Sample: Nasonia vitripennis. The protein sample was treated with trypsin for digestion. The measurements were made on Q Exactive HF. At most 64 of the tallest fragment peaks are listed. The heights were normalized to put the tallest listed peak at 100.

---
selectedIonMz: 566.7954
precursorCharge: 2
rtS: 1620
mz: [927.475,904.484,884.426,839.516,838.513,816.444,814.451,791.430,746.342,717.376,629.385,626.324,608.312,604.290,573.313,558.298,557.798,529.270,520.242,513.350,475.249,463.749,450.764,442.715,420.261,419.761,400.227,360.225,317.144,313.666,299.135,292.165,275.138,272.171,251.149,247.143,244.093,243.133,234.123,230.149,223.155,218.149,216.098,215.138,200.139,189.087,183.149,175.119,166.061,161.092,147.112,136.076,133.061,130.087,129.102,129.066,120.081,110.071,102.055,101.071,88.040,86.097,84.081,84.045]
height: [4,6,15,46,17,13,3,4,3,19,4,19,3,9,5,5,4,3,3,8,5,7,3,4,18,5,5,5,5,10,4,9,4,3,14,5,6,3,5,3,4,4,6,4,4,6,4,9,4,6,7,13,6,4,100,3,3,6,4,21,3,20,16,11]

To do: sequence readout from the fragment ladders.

The 2+ precursor ion, m/z 566.7954, has neutral mass 1131.576 Da.

y series | from C-terminus | start H2O + H+ (19.018):
y1 147.112: +128.094 = K
y2 218.149: +71.037 = A
y4 360.225: +142.076 = maybe A + A
y5 475.249: +115.024 = D
y6 604.290: +129.041 = E
y7 717.376: +113.086 = L/I
y8 816.444: +99.068 = V
Gap from the last y ion to MH+: 316.14 = a gap that fits C(+57.02) + R (order open)

b ions read from the N-terminal end; the starting point is a proton (1.007):
b2 189.087: +188.080 = a gap that fits G + M, or S + T (order open)
b3 317.144: +128.057 = Q

What the steps support is (188.080 Da)QVLED(142.076 Da)AK; they leave the rest open. L = Leu or Ile.

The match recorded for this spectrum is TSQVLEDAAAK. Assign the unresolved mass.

- TS: calculated 188.080, observed 188.080
- AA: calculated 142.074, observed 142.076
The peptide's calculated mass is 1131.577 Da.

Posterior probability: 99%
Matched peaks:
- 129.102: y1-H2O
- 101.071: immonium Q
- 86.097: immonium L/I
- 717.376: y7
- 84.081: immonium K-NH3
- 816.444: y8
- 84.045: immonium E-H2O
- 604.290: y6
- 147.112: y1
- 463.749: y9-H2O^2
- 161.092: a2
- 189.087: b2
- 317.144: b3
- 360.225: y4
- 475.249: y5
- 102.055: immonium E
- 299.135: b3-H2O
- 200.139: y2-H2O
- 130.087: y1-NH3
- 218.149: y2
- 927.475: y9-NH3
- 88.040: immonium D